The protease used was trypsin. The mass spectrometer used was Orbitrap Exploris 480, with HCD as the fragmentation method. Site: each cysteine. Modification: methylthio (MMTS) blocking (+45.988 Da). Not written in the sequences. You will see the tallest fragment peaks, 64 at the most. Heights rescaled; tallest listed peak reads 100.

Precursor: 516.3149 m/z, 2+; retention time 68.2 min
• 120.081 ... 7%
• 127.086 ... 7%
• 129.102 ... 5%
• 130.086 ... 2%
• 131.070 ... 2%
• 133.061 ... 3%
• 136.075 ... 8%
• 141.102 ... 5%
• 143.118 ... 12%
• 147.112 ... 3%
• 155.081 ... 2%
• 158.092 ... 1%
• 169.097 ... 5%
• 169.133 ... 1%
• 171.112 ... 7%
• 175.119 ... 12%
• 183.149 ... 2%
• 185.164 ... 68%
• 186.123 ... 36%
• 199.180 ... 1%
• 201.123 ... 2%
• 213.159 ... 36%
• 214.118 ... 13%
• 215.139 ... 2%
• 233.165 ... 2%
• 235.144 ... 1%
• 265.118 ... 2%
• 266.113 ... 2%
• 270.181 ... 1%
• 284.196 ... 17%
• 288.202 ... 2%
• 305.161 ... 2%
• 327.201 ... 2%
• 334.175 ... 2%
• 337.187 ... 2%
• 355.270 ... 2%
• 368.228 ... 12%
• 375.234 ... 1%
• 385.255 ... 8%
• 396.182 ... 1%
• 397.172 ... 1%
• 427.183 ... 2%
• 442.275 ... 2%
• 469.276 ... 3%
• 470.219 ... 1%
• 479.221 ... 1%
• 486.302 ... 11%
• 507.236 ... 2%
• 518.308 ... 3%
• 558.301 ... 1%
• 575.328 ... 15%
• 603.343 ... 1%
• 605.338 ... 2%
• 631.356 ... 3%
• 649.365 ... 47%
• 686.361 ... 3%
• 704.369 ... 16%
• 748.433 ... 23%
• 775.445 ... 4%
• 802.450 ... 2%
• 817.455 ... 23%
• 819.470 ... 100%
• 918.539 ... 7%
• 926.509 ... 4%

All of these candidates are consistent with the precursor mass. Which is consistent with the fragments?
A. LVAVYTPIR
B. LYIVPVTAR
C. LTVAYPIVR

Result: A, LVAVYTPIR.

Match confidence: very high
Marked peaks:
ion	m/z
y1	175.119
y2	288.202
y3	385.255
y4	486.302
y5	649.365
y6	748.433
y7	819.470
y8	918.539
b2	213.159
b3	284.196
y1-NH3	158.092
y3-NH3	368.228
y4-NH3	469.276
y4-NH3++	235.144
y5-H2O	631.356
y7-NH3	802.450
a2	185.164
int. VA-CO	143.118
int. VA	171.112
int. YT	265.118
int. VAV	270.181
int. AVY	334.175
Y immonium	136.075